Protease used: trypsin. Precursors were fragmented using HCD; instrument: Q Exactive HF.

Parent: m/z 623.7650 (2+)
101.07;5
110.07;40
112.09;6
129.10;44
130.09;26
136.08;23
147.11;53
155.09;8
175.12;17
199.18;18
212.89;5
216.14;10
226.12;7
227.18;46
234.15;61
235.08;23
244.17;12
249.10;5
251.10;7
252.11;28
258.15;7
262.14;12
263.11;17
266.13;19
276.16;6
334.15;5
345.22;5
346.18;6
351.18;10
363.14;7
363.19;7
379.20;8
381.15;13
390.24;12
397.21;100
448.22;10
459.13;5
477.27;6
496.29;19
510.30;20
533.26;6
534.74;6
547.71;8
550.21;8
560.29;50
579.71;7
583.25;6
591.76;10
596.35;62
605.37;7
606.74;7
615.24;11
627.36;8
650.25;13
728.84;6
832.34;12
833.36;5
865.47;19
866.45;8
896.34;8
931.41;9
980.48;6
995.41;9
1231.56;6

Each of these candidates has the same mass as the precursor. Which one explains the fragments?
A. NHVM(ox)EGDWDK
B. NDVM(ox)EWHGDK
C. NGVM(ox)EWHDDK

The peptide is NHVM(ox)EGDWDK (A). The counts of b and y ions that match are 7 for A, 2 for B and 2 for C.

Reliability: 99%
Labelled peaks:
ion	m/z
H immonium	110.07
y1-H2O	129.10
y1-NH3	130.09
y1	147.11
b2-NH3	235.08
b2	252.11
y2	262.14
b3-NH3	334.15
b3	351.18
y3	448.22
precursor-CH4SO^2	591.76
precursor-NH3^2	615.24
y7	896.34
y8-CH4SO	931.41
y8	995.41